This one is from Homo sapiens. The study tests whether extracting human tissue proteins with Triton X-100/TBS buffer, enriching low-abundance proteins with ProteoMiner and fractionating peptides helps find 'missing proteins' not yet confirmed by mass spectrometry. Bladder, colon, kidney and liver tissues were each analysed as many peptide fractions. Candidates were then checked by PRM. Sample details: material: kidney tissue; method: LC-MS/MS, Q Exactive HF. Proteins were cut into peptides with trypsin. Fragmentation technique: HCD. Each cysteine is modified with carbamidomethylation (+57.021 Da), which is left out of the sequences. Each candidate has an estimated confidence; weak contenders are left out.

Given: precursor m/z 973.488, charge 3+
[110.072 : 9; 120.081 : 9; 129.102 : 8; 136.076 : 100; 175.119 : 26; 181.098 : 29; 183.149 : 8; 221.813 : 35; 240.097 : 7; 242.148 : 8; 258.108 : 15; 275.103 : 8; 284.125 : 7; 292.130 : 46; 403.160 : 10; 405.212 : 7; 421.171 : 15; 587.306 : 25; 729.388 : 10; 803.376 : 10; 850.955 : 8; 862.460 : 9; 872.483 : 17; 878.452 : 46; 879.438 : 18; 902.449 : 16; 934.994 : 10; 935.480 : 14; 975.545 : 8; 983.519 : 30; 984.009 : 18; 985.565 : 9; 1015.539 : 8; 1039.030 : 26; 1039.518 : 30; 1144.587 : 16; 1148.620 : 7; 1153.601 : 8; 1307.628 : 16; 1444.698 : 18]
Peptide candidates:
1. YQQ(+0.98)QYLQPLPLTHYELVTDAFGHR (strong, 90%)
Mods: deamidation on Q3 | Elemental formula: C135H196N34O39 | Calculated mass: 2917.4399 Da | Protein's organism: Homo sapiens | Measured neutral mass: 2917.442 Da
Annotation: 110.07 [imm. H], 120.08 [imm. F], 136.08 [imm. Y], 175.12 [y1], 242.15 [internal LQ], 258.11 [internal QQ(+0.98)], 275.10 [b2-NH3], 292.13 [b2], 403.16 [b3-H2O], 405.21 [internal QYL], 421.17 [b3], 587.31 [y5], 803.38 [y7], 878.45 [y15^2+], 879.44 [b14-NH3^2+], 902.45 [y8], 934.99 [y16^2+], 983.52 [y17^2+], 1015.54 [y9], 1039.03 [y18-NH3^2+], 1144.59 [y10], 1307.63 [y11], 1444.70 [y12]